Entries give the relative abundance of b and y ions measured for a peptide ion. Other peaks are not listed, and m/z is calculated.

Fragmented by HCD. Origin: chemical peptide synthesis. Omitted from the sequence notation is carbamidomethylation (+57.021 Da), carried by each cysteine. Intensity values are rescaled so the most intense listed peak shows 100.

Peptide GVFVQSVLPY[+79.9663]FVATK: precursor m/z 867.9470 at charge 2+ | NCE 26
```text
248.160:2 (y2)
304.166:33 (b3)
319.198:4 (y3)
403.234:16 (b4)
418.266:2 (y4)
509.754:1 (y8(2+))
531.293:6 (b5)
565.334:2 (y5)
618.325:7 (b6)
666.834:3 (y11(2+))
716.368:2 (y12(2+))
717.393:8 (b7)
830.477:5 (b8)
905.417:65 (y7)
1018.501:100 (y8)
1117.569:18 (y9)
1204.601:43 (y10)
1332.660:3 (y11)
1431.728:4 (y12)
```

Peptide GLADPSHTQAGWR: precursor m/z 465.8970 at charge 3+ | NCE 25
```text
171.113:23 (b2)
175.119:1 (y1)
242.150:5 (b3)
357.177:3 (b4)
418.220:2 (y3)
428.215:8 (y7(2+))
454.230:1 (b5)
471.731:4 (y8(2+))
489.257:3 (y4)
520.257:85 (y9(2+))
577.771:32 (y10(2+))
613.289:100 (y11(2+))
617.315:8 (y5)
718.363:8 (y6)
855.422:3 (y7)
942.454:1 (y8)
```

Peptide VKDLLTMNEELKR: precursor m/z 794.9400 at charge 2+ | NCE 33
```text
175.119:23 (y1)
228.171:17 (b2)
303.214:5 (y2)
343.198:27 (b3)
416.298:7 (y3)
456.282:13 (b4)
510.761:3 (y8(2+))
545.341:7 (y4)
567.303:4 (y9(2+))
569.366:9 (b5)
623.845:4 (y10(2+))
670.413:3 (b6)
674.383:6 (y5)
681.358:13 (y11(2+))
745.406:25 (y12(2+))
788.426:22 (y6)
801.454:2 (b7)
919.467:35 (y7)
1020.514:100 (y8)
1044.539:1 (b9)
1133.598:54 (y9)
1246.682:23 (y10)
1361.709:53 (y11)
1414.761:1 (b12)
```

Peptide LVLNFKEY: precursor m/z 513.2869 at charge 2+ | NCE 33
```text
182.081:18 (y1)
213.160:100 (b2)
311.124:4 (y2)
326.244:4 (b3)
407.211:3 (y6(2+))
439.219:55 (y3)
440.287:2 (b4)
586.287:37 (y4)
700.330:43 (y5)
813.414:89 (y6)
844.493:5 (b7)
912.483:13 (y7)
```

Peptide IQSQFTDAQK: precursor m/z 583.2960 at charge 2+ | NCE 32
```text
147.113:8 (y1)
242.150:44 (b2)
275.171:6 (y2)
329.182:6 (b3)
346.208:16 (y3)
461.235:10 (y4)
526.754:2 (y9(2+))
562.283:19 (y5)
709.352:25 (y6)
820.384:8 (b7)
837.410:9 (y7)
924.442:100 (y8)
1052.501:6 (y9)
```

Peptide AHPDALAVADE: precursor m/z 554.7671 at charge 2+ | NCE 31
```text
148.060:59 (y1)
209.103:10 (b2)
263.087:75 (y2)
334.124:14 (y3)
338.674:10 (b7(2+))
388.208:3 (b8(2+))
421.183:5 (b4)
433.193:4 (y4)
492.220:10 (b5)
605.304:26 (b6)
676.341:100 (b7)
775.410:47 (b8)
846.447:22 (b9)
961.474:11 (b10)
```

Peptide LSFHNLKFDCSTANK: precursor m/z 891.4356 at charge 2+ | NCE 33
```text
147.113:42 (y1)
201.123:13 (b2)
261.156:100 (y2)
332.193:47 (y3)
433.241:25 (y4)
485.251:62 (b4)
520.273:20 (y5)
599.294:87 (b5)
631.803:6 (b10(2+))
649.314:6 (y11(2+))
680.303:53 (y6)
712.378:73 (b6)
717.843:69 (y12(2+))
761.361:9 (b13(2+))
791.378:19 (y13(2+))
795.330:28 (y7)
818.383:17 (b14(2+))
834.894:16 (y14(2+))
840.473:20 (b7)
942.399:57 (y8)
987.541:8 (b8)
1070.494:45 (y9)
1102.568:31 (b9)
1183.578:26 (y10)
1262.599:7 (b10)
1297.620:53 (y11)
1434.679:7 (y12)
1450.678:6 (b12)
1521.715:9 (b13)
```

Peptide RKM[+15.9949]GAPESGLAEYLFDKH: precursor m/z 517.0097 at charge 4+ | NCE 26
```text
156.077:36 (y1)
273.637:12 (y4(2+))
280.652:28 (b5(2+))
284.172:12 (y2)
329.179:4 (b6(2+))
330.179:12 (y5(2+))
393.700:8 (b7(2+))
399.199:8 (y3)
411.711:24 (y6(2+))
465.727:12 (b9(2+))
502.581:32 (y13(3+))
511.751:8 (y8(2+))
522.269:28 (b10(2+))
546.267:56 (y4)
557.787:40 (b11(2+))
560.297:20 (b5)
596.803:4 (y10(2+))
622.309:100 (b12(2+))
640.320:16 (y11(2+))
659.351:24 (y5)
703.840:36 (b13(2+))
704.841:16 (y12(2+))
753.367:36 (y13(2+))
760.382:8 (b14(2+))
822.414:12 (y6)
```

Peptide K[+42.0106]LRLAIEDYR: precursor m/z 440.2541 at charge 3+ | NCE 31
```text
175.119:11 (y1)
220.653:7 (b3(2+))
277.195:4 (b4(2+))
284.197:1 (b2)
312.713:10 (b5(2+))
338.182:100 (y2)
440.298:20 (b3)
453.209:20 (y3)
518.283:6 (y8(2+))
553.382:19 (b4)
574.825:10 (y9(2+))
582.252:50 (y4)
624.419:79 (b5)
695.336:15 (y5)
737.503:12 (b6)
766.373:4 (y6)
```

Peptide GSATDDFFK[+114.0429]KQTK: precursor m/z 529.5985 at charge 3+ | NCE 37
```text
145.061:75 (b2)
147.113:52 (y1)
216.098:5 (b3)
248.160:59 (y2)
373.730:9 (y5(2+))
376.219:41 (y3)
447.264:33 (y6(2+))
504.314:92 (y4)
520.798:67 (y7(2+))
578.311:71 (y8(2+))
635.825:83 (y9(2+))
686.349:100 (y10(2+))
721.867:43 (y11(2+))
746.452:97 (y5)
893.520:81 (y6)
1040.589:29 (y7)
1155.616:21 (y8)
1270.643:12 (y9)
```

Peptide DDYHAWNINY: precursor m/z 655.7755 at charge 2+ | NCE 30
```text
182.081:48 (y1)
231.061:7 (b2)
296.124:42 (y2)
451.675:15 (b7(2+))
508.217:8 (b8(2+))
531.183:29 (b4)
602.221:65 (b5)
788.300:36 (b6)
902.343:100 (b7)
1015.427:48 (b8)
1129.470:13 (b9)
```

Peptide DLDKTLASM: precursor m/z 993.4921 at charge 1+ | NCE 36
```text
150.058:5 (y1)
229.118:41 (b2)
237.090:8 (y2)
308.127:3 (y3)
344.145:29 (b3)
472.240:45 (b4)
522.259:2 (y5)
573.288:100 (b5)
650.354:18 (y6)
686.372:31 (b6)
757.409:26 (b7)
765.381:5 (y7)
844.441:6 (b8)
```

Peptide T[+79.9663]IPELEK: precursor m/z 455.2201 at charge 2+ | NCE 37
```text
147.113:13 (y1)
276.155:12 (y2)
308.171:29 (y5(2+))
389.239:29 (y3)
518.282:16 (y4)
615.335:100 (y5)
728.419:7 (y6)
```

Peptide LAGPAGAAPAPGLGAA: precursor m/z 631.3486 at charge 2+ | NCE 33
```text
161.092:24 (y2)
185.128:5 (b2)
218.114:15 (y3)
242.150:10 (b3)
331.198:6 (y4)
339.203:4 (b4)
388.219:3 (y5)
410.240:10 (b5)
467.261:16 (b6)
485.272:100 (y6)
538.298:25 (b7)
556.309:3 (y7)
609.336:45 (b8)
653.362:11 (y8)
706.388:14 (b9)
724.399:6 (y9)
777.425:78 (b10)
931.500:67 (b12)
1044.584:5 (b13)
1101.605:7 (b14)
```